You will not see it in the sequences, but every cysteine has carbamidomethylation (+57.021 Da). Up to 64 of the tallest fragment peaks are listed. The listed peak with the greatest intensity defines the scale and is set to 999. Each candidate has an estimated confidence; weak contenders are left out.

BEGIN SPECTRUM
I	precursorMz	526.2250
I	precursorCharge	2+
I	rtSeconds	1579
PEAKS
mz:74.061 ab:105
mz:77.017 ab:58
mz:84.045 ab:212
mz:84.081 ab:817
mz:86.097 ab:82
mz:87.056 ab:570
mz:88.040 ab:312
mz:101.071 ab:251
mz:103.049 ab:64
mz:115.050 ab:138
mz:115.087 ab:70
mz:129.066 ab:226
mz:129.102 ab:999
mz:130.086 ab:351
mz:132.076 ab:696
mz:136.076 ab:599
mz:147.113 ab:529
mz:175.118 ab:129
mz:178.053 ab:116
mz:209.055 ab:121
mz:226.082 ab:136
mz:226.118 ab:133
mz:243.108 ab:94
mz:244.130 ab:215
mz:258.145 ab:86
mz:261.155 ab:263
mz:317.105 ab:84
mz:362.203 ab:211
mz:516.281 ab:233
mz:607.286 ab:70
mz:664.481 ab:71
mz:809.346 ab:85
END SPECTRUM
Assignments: 147.11 [y1], 261.16 [y2], 362.20 [y3], 607.29 [y5], 809.35 [y7], 243.11 [b2], 129.10 [y1-18], 130.09 [y1-17], 244.13 [y2-17], 226.08 [b2-17], 87.06 [a1], 74.06 [imm(T)], 84.05 [imm(Q-17)], 84.08 [imm(K-17)], 88.04 [imm(D)], 101.07 [imm(Q)]
Suggested sequence: NQSDNMTNK [high]
PTMs: none
Chemical formula: C39H66N14O18S
Precursor mass error: -4.3 ppm
Intensity explained: 64%
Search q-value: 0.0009
Measured neutral mass: 1050.435 Da

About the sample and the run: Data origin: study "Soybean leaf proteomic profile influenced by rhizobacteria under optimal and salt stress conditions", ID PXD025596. The biological source of the sample is Glycine max. Sample conditions: material: leaf; setting: growth chamber, vermiculite; time: 28 days after planting. Cleavage enzyme: trypsin. Acquisition instrument: Q Exactive HF.